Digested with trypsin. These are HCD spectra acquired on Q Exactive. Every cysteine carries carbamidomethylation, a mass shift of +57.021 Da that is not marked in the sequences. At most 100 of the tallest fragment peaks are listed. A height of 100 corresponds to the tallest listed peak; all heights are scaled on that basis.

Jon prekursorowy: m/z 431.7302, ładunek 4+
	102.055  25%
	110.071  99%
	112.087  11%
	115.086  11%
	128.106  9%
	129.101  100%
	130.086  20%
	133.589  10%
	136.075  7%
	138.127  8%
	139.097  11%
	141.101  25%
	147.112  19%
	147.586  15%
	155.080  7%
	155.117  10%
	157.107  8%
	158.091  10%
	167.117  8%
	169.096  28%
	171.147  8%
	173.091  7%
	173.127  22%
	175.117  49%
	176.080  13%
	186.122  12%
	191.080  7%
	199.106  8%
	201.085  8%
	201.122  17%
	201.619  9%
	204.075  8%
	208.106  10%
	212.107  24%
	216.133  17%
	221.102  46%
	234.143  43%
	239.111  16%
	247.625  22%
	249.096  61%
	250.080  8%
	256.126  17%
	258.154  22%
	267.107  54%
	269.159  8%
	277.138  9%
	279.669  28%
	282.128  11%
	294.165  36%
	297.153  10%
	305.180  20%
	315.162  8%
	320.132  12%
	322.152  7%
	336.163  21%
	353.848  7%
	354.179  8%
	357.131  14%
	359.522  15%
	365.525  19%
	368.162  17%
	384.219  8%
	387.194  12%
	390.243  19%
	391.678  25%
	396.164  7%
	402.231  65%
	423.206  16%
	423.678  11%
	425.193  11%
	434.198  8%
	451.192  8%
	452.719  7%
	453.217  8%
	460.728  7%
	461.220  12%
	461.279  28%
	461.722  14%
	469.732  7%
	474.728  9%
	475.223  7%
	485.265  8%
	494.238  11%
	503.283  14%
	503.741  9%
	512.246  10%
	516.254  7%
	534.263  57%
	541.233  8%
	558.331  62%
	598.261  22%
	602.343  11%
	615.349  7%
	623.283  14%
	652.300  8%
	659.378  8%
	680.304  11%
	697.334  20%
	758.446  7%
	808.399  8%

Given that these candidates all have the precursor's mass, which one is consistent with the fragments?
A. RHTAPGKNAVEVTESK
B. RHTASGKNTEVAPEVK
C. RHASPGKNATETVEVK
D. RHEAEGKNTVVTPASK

D, which is RHEAEGKNTVVTPASK. The counts of b and y ions that match are 4 for A, 3 for B, 3 for C and 18 for D.

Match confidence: secure
Matched peaks:
m/z 147.112: y1
m/z 234.143: y2
m/z 305.180: y3
m/z 402.231: y4
m/z 201.619: y4^2
m/z 503.283: y5
m/z 602.343: y6
m/z 294.165: b2
m/z 147.586: b2^2
m/z 423.206: b3
m/z 212.107: b3^2
m/z 494.238: b4
m/z 247.625: b4^2
m/z 623.283: b5
m/z 680.304: b6
m/z 808.399: b7
m/z 461.722: b8^2
m/z 512.246: b9^2
m/z 129.101: y1-18
m/z 130.086: y1-17
m/z 216.133: y2-18
m/z 384.219: y4-18
m/z 485.265: y5-18
m/z 277.138: b2-17
m/z 239.111: b4-17^2
m/z 452.719: b8-18^2
m/z 256.126: internal PAS
m/z 297.153: internal EGK-18
m/z 315.162: internal EGK
m/z 102.055: E immonium
m/z 110.071: H immonium
m/z 112.087: R-17 immonium
m/z 453.217: b8-18^2 13C